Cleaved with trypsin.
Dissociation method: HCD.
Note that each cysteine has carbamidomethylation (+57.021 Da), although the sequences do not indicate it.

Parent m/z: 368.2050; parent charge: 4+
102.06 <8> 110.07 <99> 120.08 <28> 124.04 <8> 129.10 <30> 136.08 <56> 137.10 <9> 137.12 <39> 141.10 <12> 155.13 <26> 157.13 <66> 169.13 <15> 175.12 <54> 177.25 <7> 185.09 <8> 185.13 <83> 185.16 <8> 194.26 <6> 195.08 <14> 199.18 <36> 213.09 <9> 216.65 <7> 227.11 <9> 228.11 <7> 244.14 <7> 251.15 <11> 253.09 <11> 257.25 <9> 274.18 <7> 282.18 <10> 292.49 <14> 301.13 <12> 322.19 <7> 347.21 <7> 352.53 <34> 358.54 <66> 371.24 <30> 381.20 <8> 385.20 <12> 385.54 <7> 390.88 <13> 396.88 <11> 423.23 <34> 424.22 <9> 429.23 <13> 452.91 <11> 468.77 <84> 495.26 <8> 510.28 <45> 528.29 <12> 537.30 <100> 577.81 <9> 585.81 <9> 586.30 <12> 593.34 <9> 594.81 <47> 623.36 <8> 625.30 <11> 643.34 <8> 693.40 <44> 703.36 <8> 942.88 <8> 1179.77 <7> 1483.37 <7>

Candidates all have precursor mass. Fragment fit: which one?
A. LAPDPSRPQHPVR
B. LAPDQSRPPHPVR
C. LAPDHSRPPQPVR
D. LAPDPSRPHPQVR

C, which is LAPDHSRPPQPVR. The b and y ion matches total 12 for A, 12 for B, 15 for C and 11 for D.

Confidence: secure
Labelled peaks:
175.12: y1+
274.18: y2+
371.24: y3+
693.40: y6+
347.21: y6++
468.77: y8++
537.30: y9++
358.54: y9+++
594.81: y10++
396.88: y10+++
643.34: y11++
429.23: y11+++
452.91: y12+++
185.13: b2+
282.18: b3+
528.29: y9-H2O++
585.81: y10-H2O++
586.30: y10-NH3++
157.13: a2+
185.09: internal PD-CO
213.09: internal PD
244.14: internal SR
253.09: internal DH
110.07: imm. H